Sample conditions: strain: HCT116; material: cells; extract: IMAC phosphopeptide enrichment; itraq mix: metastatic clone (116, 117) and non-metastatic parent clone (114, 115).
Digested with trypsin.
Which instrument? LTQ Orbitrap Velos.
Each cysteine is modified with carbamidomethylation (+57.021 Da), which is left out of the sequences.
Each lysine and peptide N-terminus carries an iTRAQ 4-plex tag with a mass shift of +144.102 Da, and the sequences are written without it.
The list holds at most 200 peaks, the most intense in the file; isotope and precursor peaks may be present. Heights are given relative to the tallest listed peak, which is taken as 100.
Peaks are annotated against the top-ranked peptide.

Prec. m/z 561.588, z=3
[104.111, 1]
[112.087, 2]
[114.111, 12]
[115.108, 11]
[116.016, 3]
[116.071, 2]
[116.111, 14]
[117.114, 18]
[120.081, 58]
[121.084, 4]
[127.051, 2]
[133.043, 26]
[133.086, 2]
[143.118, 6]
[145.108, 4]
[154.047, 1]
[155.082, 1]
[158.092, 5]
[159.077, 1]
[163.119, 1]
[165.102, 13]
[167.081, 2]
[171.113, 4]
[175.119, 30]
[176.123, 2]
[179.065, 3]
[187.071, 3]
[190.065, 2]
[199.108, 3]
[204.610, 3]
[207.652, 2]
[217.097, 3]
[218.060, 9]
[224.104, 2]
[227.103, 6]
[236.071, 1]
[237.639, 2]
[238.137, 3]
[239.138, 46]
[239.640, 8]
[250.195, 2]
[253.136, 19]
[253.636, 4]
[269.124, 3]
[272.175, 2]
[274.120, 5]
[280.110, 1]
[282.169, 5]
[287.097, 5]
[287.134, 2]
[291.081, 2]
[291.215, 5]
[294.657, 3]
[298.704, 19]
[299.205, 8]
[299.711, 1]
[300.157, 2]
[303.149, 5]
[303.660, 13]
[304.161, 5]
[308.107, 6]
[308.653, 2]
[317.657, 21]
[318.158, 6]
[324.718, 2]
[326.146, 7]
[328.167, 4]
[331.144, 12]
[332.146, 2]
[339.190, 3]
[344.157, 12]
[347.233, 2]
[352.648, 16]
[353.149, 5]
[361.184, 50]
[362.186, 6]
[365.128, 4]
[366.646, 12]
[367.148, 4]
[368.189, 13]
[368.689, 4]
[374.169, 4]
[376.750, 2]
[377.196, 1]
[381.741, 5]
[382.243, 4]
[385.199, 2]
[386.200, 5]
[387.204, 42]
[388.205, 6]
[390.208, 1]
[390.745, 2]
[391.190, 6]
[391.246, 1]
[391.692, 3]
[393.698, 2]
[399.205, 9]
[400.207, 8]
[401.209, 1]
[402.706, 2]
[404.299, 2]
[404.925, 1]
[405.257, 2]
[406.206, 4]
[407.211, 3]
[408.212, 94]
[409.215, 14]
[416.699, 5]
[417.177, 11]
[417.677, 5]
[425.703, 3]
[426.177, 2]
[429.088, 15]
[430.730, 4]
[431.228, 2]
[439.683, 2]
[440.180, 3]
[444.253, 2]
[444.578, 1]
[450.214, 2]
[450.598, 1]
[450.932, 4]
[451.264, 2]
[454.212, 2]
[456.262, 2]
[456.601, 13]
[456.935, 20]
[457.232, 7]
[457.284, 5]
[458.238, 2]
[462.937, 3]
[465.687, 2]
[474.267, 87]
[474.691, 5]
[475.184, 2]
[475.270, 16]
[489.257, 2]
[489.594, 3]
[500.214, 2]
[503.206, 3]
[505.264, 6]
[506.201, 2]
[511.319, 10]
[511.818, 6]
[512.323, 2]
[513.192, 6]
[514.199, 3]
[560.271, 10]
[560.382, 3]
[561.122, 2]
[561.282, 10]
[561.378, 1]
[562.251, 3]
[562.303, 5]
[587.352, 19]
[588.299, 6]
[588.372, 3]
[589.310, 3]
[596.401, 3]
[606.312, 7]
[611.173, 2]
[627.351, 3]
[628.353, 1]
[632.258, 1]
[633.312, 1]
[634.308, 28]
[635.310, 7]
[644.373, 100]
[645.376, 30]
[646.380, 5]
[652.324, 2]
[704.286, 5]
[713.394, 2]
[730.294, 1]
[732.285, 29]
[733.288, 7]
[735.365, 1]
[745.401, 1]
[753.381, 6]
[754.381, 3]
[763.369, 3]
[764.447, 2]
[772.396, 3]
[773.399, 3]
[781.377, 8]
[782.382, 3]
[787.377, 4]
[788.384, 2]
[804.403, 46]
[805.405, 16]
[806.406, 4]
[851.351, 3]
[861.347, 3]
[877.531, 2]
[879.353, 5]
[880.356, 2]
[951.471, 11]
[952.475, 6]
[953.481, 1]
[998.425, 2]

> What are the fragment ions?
{"175.119": "y1+", "361.184": "y3+", "474.267": "y4+", "237.639": "y4++", "587.352": "y5+", "644.373": "y6+", "804.403": "y7+", "402.706": "y7++", "951.471": "y8+", "282.169": "b1+", "339.190": "b2+", "732.285": "b5+", "366.646": "b5++", "879.353": "b6+", "440.180": "b6++", "158.092": "y1-NH3+", "287.134": "y2-NH3+", "344.157": "y3-NH3+", "456.262": "y4-H2O+", "627.351": "y6-NH3+", "787.377": "y7-NH3+", "393.698": "y7-H2O++", "408.212": "b3-H3PO4+", "204.610": "b3-H3PO4++", "505.264": "b4-H3PO4+", "253.136": "b4-H3PO4++", "634.308": "b5-H3PO4+", "317.657": "b5-H3PO4++", "781.377": "b6-H3PO4+", "861.347": "b6-H2O+", "391.190": "b6-H3PO4++", "998.425": "b8-H3PO4+", "704.286": "a5+", "851.351": "a6+", "143.118": "internal GI-CO", "159.077": "internal GE-CO", "171.113": "internal GI", "187.071": "internal GE", "190.065": "internal CG-CO", "199.108": "internal PE-CO", "218.060": "internal CG", "227.103": "internal PE", "280.110": "internal FC-CO", "300.157": "internal LGE", "308.107": "internal FC", "331.144": "internal CGI", "365.128": "internal FCG", "374.169": "internal PEF", "112.087": "imm R-NH3", "120.081": "imm F", "133.043": "imm C(cam)", "145.108": "tag ion", "114.111": "reporter ion", "115.108": "reporter ion", "116.111": "reporter ion", "117.114": "reporter ion", "121.084": "imm F iso1", "176.123": "y1+ iso1", "253.636": "b4-H3PO4++ iso1", "318.158": "b5-H3PO4++ iso1", "332.146": "internal CGI iso1", "362.186": "y3+ iso1", "367.148": "b5++ iso1", "391.692": "b6-H3PO4++ iso1", "409.215": "b3-H3PO4+ iso1", "475.270": "y4+ iso1", "628.353": "y6-NH3+ iso1", "635.310": "b5-H3PO4+ iso1", "645.376": "y6+ iso1", "646.380": "y6+ iso2", "733.288": "b5+ iso1", "782.382": "b6-H3PO4+ iso1", "788.384": "y7-NH3+ iso1", "805.405": "y7+ iso1", "806.406": "y7+ iso2", "880.356": "b6+ iso1", "952.475": "y8+ iso1", "953.481": "y8+ iso2"}

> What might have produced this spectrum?
- HGS[Phospho]PEFCGILGER (very high)

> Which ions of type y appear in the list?
y1, y3, y4, y5, y6, y7 and y8.

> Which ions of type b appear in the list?
b1, b2, b5 and b6.

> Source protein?
SH2 domain-containing adapter protein B (SHB, Q15464), residues 386 to 398.

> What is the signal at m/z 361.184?
m/z 361.184 is assigned as y3+, that is, the last 3 residues (GER), charge 1+.